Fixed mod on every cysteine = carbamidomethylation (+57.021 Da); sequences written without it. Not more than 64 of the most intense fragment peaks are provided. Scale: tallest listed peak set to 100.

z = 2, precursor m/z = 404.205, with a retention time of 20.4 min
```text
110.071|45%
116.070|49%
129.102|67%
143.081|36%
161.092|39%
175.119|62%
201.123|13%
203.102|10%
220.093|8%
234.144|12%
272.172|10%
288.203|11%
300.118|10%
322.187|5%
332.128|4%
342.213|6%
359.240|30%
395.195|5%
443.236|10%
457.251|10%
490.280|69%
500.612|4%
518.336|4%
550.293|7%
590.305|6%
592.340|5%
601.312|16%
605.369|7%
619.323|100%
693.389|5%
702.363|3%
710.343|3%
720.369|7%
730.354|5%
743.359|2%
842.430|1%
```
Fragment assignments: 175.119 = y1 +R; 288.203 = y2 +L; 359.240 = y3 +A; 490.280 = y4 +M; 619.323 = y5 +E; 720.369 = y6 +T; 342.213 = y3-NH3; 601.312 = y5-H2O; 702.363 = y6-H2O; 300.118 = b3-H2O; 161.092 = a2; 395.195 = precursor-H2O++; 332.128 = internal-EMA
Sequence: STEMALR
Match confidence: secure
Close rivals: nothing close
Modified residues: none; Monoisotopic mass: 806.3956 Da; Explained intensity: 53%; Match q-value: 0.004; Protein: Nipped-B-like protein (NIPBL, Q6KC79); Precursor neutral mass: 806.395 Da

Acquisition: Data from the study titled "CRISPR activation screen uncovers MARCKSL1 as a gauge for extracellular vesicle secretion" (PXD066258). Taxon: Homo sapiens. The enzyme used for digestion was trypsin. Ions fragmented via HCD.